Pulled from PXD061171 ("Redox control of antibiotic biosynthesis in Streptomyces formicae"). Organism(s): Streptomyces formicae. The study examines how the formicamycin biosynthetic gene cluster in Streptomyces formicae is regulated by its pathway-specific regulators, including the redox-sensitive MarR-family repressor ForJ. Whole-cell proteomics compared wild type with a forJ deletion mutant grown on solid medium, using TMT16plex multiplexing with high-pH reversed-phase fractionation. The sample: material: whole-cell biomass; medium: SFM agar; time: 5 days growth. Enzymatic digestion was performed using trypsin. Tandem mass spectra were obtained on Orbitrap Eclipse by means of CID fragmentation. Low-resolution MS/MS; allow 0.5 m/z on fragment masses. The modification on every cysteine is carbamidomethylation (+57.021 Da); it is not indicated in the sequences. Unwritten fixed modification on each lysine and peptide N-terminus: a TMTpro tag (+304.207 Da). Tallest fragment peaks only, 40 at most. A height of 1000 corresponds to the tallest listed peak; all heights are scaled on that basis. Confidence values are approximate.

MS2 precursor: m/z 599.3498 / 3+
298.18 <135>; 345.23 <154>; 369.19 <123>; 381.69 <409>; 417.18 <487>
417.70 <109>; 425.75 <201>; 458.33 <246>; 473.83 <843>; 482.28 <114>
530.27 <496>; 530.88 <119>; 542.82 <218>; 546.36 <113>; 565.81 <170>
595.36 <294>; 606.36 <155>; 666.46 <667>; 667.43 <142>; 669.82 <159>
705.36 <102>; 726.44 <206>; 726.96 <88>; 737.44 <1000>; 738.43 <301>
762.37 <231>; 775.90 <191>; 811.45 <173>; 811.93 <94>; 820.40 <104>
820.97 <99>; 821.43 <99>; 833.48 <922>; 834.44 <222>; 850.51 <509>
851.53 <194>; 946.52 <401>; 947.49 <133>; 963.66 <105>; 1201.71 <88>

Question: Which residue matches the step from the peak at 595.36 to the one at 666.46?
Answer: Gap: 71.10 | Match: alanine (A) | Residue mass: 71.04

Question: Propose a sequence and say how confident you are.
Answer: GDEVGALLAAHLVAR (confidence 99%)

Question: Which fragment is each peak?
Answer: 345.23 is y3 | 458.33 is y4 | 595.36 is y5 | 298.18 is y5^2 | 666.46 is y6 | 737.44 is y7 | 369.19 is y7^2 | 850.51 is y8 | 425.75 is y8^2 | 963.66 is y9 | 482.28 is y9^2 | 546.36 is y11^2 | 606.36 is b3 | 705.36 is b4 | 762.37 is b5 | 381.69 is b5^2 | 833.48 is b6 | 946.52 is b7 | 473.83 is b7^2 | 530.27 is b8^2 | 565.81 is b9^2 | 1201.71 is b10 | 669.82 is b11^2 | 726.44 is b12^2 | 775.90 is b13^2 | 811.45 is b14^2 | 667.43 is y6 isotope | 738.43 is y7 isotope | 834.44 is b6 isotope | 851.53 is y8 isotope | 947.49 is b7 isotope

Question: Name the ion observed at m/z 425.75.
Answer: The peak at m/z 425.75 is the ion y8^2, which here means the last 8 residues (LAAHLVAR), charge 2+.